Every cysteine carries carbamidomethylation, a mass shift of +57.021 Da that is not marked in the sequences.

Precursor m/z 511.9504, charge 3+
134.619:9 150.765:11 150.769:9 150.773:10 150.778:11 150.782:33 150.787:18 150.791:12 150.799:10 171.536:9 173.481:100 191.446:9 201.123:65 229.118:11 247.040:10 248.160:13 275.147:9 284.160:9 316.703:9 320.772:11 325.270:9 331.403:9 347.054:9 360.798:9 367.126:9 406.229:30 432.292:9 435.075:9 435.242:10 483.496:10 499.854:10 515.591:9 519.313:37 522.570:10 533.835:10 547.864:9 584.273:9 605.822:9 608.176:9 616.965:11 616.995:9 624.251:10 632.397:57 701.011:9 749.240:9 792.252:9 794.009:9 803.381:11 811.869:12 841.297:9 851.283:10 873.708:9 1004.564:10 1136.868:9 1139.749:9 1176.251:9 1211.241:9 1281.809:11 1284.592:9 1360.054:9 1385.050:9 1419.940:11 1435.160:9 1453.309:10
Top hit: DLTSIGDTVLISATK (99%)
Mods: none | Theoretical neutral mass: 1532.8298 Da | Intensity explained: 27% | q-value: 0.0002 | Protein: DNA sliding clamp PCNA (CHLRE_12g515850v5, A8JHX0) | Precursor neutral mass: 1532.829 Da
Marked peaks: 201.123 [a2], 229.118 [b2], 248.160 [y2], 316.703 [y6 2+], 406.229 [y4], 519.313 [y5], 632.397 [y6], 803.381 [b8], 1004.564 [y10]

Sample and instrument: Taxonomy: Chlamydomonas reinhardtii. Sample conditions: material: soluble secretome of mating gametes; extract: SDS-PAGE gel slice, tryptic digest. Cleaved with trypsin. Note that the data were acquired on Orbitrap Fusion with HCD fragmentation.